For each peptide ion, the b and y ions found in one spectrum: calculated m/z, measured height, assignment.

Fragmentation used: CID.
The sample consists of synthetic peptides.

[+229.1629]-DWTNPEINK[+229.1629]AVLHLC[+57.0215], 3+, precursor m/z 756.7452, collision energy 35
(292.133, 400) <y(2)>
(345.197, 200) <b(1)>
(429.191, 900) <y(3)>
(531.276, 100) <b(2)>
(542.276, 600) <y(4)>
(632.324, 200) <b(3)>
(641.344, 200) <y(5)>
(648.887, 400) <y(9)^2>
(712.381, 200) <y(6)>
(713.408, 100) <y(10)^2>
(746.367, 800) <b(4)>
(778.927, 1500) <b(9)^2>
(814.446, 2800) <b(10)^2>
(818.956, 100) <y(12)^2>
(863.980, 6899) <b(11)^2>
(869.480, 100) <y(13)^2>
(920.522, 10000) <b(12)^2>
(962.519, 200) <y(14)^2>
(972.462, 800) <b(6)>
(989.052, 1801) <b(13)^2>
(1085.547, 200) <b(7)>
(1183.682, 100) <y(8)>

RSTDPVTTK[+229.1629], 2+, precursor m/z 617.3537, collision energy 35
(230.611, 500) <b(4)^2>
(345.188, 200) <b(3)>
(376.276, 800) <y(1)>
(379.196, 300) <b(7)^2>
(387.750, 400) <y(5)^2>
(460.215, 9800) <b(4)>
(477.323, 300) <y(2)>
(539.303, 1500) <y(8)^2>
(557.268, 400) <b(5)>
(578.371, 900) <y(3)>
(757.384, 100) <b(7)>
(774.492, 10000) <y(5)>
(858.432, 100) <b(8)>
(1077.599, 200) <y(8)>

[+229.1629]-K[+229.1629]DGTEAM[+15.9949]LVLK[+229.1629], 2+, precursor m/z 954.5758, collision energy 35
(376.276, 2600) <y(1)>
(489.360, 3201) <y(2)>
(495.287, 200) <b(5)^2>
(530.806, 300) <b(6)^2>
(587.428, 1899) <b(1)>
(588.428, 1700) <y(3)>
(604.323, 800) <b(7)^2>
(661.365, 700) <y(10)^2>
(701.512, 1600) <y(4)>
(702.455, 10000) <b(2)>
(710.400, 900) <b(9)^2>
(759.477, 300) <b(3)>
(766.942, 500) <b(10)^2>
(848.548, 300) <y(5)>
(860.524, 500) <b(4)>
(919.585, 800) <y(6)>
(989.567, 2500) <b(5)>
(1048.627, 200) <y(7)>
(1060.604, 1100) <b(6)>
(1206.697, 3401) <y(9)>
(1207.639, 2200) <b(7)>
(1320.723, 600) <b(8)>
(1321.724, 900) <y(10)>
(1419.792, 1400) <b(9)>
(1532.876, 1200) <b(10)>

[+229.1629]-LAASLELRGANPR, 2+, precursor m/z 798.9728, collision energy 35
(272.172, 1936) <y(2)>
(343.254, 3225) <b(1)>
(386.215, 645) <y(3)>
(414.291, 3872) <b(2)>
(457.252, 645) <y(4)>
(485.328, 2258) <b(3)>
(513.296, 645) <y(9)^2>
(514.273, 4194) <y(5)>
(542.340, 645) <b(8)^2>
(572.361, 3547) <b(4)>
(606.369, 645) <b(10)^2>
(627.849, 3225) <y(12)^2>
(663.391, 3872) <b(11)^2>
(670.374, 968) <y(6)>
(685.445, 2258) <b(5)>
(711.917, 4839) <b(12)^2>
(783.458, 9678) <y(7)>
(814.487, 10000) <b(6)>
(912.501, 645) <y(8)>
(927.571, 1290) <b(7)>
(1025.585, 645) <y(9)>
(1083.672, 2258) <b(8)>
(1112.617, 645) <y(10)>
(1140.694, 323) <b(9)>
(1183.654, 968) <y(11)>
(1211.731, 968) <b(10)>
(1254.691, 968) <y(12)>
(1325.774, 3872) <b(11)>
(1422.827, 1613) <b(12)>

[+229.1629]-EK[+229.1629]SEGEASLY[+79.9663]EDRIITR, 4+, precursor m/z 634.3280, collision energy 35
(258.492, 200) <y(6)^3>
(276.167, 1600) <y(2)>
(329.722, 10000) <y(5)^2>
(358.739, 800) <b(2)^2>
(359.213, 1200) <b(1)>
(387.235, 7300) <y(6)^2>
(389.251, 2700) <y(3)>
(402.255, 1200) <b(3)^2>
(420.211, 200) <y(9)^3>
(449.222, 600) <y(10)^3>
(451.756, 1100) <y(7)^2>
(466.776, 5098) <b(4)^2>
(495.287, 1801) <b(5)^2>
(502.335, 3601) <y(4)>
(515.915, 300) <y(12)^3>
(534.922, 100) <y(13)^3>
(559.808, 9302) <b(6)^2>
(573.271, 800) <y(8)^2>
(577.936, 200) <y(14)^3>
(595.327, 6899) <b(7)^2>
(606.947, 500) <y(15)^3>
(629.813, 500) <y(9)^2>
(638.843, 2600) <b(8)^2>
(658.436, 400) <y(5)>
(673.329, 1801) <y(10)^2>
(678.326, 5601) <b(13)^3>
(695.385, 3701) <b(9)^2>
(708.848, 4600) <y(11)^2>
(716.471, 4299) <b(2)>
(726.033, 1899) <y(16)^3>
(753.715, 5801) <b(15)^3>
(773.463, 1000) <y(6)>
(787.398, 5200) <b(16)^3>
(801.880, 1801) <y(13)^2>
(803.503, 600) <b(3)>
(816.900, 2200) <b(10)^2>
(866.401, 100) <y(14)^2>
(881.421, 5498) <b(11)^2>
(902.505, 200) <y(7)>
(909.917, 200) <y(15)^2>
(932.545, 400) <b(4)>
(938.935, 6602) <b(12)^2>
(989.567, 300) <b(5)>
(1016.985, 100) <b(13)^2>
(1073.527, 200) <b(14)^2>
(1088.546, 100) <y(16)^2>
(1118.609, 300) <b(6)>
(1145.535, 400) <y(8)>
(1189.646, 300) <b(7)>
(1258.619, 100) <y(9)>
(1276.678, 100) <b(8)>

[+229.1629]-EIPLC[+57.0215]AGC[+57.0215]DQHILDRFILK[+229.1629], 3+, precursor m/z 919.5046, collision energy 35
(359.213, 1899) <b(1)>
(375.260, 100) <y(4)^2>
(376.276, 1300) <y(1)>
(453.310, 2900) <y(5)^2>
(472.297, 2400) <b(2)>
(489.360, 900) <y(2)>
(510.824, 100) <y(6)^2>
(567.366, 300) <y(7)^2>
(569.350, 200) <b(3)>
(602.444, 400) <y(3)>
(623.908, 400) <y(8)^2>
(682.434, 500) <b(4)>
(692.437, 600) <y(9)^2>
(749.512, 700) <y(4)>
(755.853, 600) <b(11)^2>
(756.467, 3799) <y(10)^2>
(812.395, 600) <b(12)^2>
(813.980, 700) <y(11)^2>
(842.464, 900) <b(5)>
(868.937, 900) <b(13)^2>
(905.613, 1801) <y(5)>
(926.450, 200) <b(14)^2>
(958.025, 500) <y(14)^2>
(970.523, 400) <b(7)>
(1004.501, 400) <b(15)^2>
(1020.640, 300) <y(6)>
(1038.040, 600) <y(15)^2>
(1078.035, 300) <b(16)^2>
(1094.582, 500) <y(16)^2>
(1130.554, 300) <b(8)>
(1133.724, 800) <y(7)>
(1134.577, 1801) <b(17)^2>
(1143.108, 10000) <y(17)^2>
(1191.119, 1200) <b(18)^2>
(1199.651, 2100) <y(18)^2>
(1245.581, 2300) <b(9)>
(1246.808, 1500) <y(8)>
(1373.639, 200) <b(10)>
(1510.698, 100) <b(11)>
(1511.926, 400) <y(10)>
(1851.893, 700) <b(14)>

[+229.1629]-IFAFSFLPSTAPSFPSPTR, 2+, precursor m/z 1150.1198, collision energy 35
(343.254, 500) <b(1)>
(490.323, 1500) <b(2)>
(557.304, 700) <y(5)>
(561.360, 2000) <b(3)>
(704.373, 200) <y(6)>
(708.428, 1801) <b(4)>
(791.405, 100) <y(7)>
(795.460, 2600) <b(5)>
(796.409, 700) <y(15)^2>
(869.944, 100) <y(16)^2>
(888.457, 2600) <y(8)>
(905.462, 100) <y(17)^2>
(942.529, 3601) <b(6)>
(959.495, 700) <y(9)>
(1055.613, 6099) <b(7)>
(1060.542, 500) <y(10)>
(1239.698, 200) <b(9)>
(1244.627, 10000) <y(12)>
(1340.745, 300) <b(10)>
(1357.711, 2800) <y(13)>
(1411.782, 900) <b(11)>
(1504.779, 2000) <y(14)>
(1591.812, 2300) <y(15)>
(1595.867, 200) <b(13)>
(1738.880, 1400) <y(16)>
(1742.936, 200) <b(14)>
(1809.917, 800) <y(17)>
(1956.985, 1300) <y(18)>